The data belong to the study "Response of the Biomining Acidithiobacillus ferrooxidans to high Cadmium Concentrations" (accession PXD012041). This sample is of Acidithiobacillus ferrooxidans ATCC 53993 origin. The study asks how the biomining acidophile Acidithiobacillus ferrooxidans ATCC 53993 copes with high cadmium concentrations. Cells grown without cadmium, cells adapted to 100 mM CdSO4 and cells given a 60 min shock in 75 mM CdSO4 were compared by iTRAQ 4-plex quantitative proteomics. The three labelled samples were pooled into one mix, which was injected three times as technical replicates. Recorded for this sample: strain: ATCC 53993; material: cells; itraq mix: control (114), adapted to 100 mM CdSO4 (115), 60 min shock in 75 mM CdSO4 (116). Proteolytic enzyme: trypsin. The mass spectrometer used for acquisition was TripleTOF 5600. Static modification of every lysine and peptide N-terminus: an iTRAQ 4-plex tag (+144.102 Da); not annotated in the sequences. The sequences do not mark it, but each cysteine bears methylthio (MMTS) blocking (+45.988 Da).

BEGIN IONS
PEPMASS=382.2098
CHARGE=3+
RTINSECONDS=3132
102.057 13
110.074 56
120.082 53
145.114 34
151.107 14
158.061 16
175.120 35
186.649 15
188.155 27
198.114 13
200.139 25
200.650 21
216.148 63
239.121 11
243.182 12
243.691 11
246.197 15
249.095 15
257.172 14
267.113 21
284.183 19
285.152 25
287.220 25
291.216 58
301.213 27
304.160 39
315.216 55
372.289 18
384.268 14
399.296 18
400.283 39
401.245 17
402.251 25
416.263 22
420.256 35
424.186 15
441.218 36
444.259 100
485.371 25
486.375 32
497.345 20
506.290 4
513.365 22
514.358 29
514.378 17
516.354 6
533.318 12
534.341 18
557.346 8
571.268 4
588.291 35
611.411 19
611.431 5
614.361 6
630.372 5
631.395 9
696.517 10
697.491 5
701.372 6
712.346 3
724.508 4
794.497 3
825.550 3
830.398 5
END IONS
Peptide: AVEIFHER, probability 0.99
PTMs: only the fixed ones | Formula: C49[13C]3H81N14[15N]O14 | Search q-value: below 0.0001 | Protein's organism: Acidithiobacillus ferrooxidans | Precursor neutral mass: 1143.608 Da | Residues whose order the peaks leave open: none
Matched peaks:
444.259: b3
216.148: b1
315.216: b2
120.082: Imm-F
304.160: y2
441.218: y3
175.120: y1
588.291: y4
188.155: a1
287.220: a2
416.263: a3
424.186: y3-NH3
102.057: Imm-E
557.346: b4
701.372: y5
571.268: y4-NH3